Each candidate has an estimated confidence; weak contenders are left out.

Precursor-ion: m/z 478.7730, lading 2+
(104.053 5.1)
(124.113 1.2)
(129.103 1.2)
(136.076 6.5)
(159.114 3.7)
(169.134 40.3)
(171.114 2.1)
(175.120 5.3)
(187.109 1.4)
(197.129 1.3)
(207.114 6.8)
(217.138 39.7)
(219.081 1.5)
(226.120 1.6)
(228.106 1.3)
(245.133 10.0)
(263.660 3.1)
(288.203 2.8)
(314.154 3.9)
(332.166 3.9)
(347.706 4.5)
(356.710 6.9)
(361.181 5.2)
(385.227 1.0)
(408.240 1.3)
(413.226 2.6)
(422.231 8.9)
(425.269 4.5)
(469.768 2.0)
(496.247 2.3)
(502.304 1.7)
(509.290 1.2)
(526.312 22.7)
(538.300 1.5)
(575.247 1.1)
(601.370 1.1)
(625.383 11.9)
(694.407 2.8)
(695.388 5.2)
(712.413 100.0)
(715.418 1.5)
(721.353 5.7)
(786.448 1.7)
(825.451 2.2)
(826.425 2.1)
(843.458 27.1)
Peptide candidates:
1. LMSVTHIR | 99%
Mods: none
Error: +4.3 ppm
Share of listed intensity explained: 76%
From protein: Dissimilatory-type sulfite reductase subunit beta (dsrB, A0A4P6HUH6)
Protein positions: 72-79
Peak annotations:
immonium M: 104.05
internal-SV-CO: 159.11
y1: 175.12
internal-SV: 187.11
a2: 217.14
internal-MS: 219.08
b2: 245.13
y4++: 263.66
y2: 288.20
b3-H2O: 314.15
b3: 332.17
y6-H2O++: 347.71
y6++: 356.71
y3-NH3: 408.24
b4-H2O: 413.23
y7++: 422.23
prec-H2O++: 469.77
y4-NH3: 509.29
y4: 526.31
y5: 625.38
y6-H2O: 694.41
y6-NH3: 695.39
y6: 712.41
y7-H2O: 825.45
y7-NH3: 826.43
y7: 843.46

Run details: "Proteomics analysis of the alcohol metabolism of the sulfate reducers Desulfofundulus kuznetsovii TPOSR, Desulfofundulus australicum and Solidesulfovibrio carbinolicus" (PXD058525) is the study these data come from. Experimental condition: material: cells; genotype: wild type; treatment: electron donor: methanol; dose: 20 mM; medium: sulfate basal medium with cobalt and vitamin B12; time: mid-exponential phase. Digested with trypsin. Recorded with HCD fragmentation (instrument: Orbitrap Exploris 480).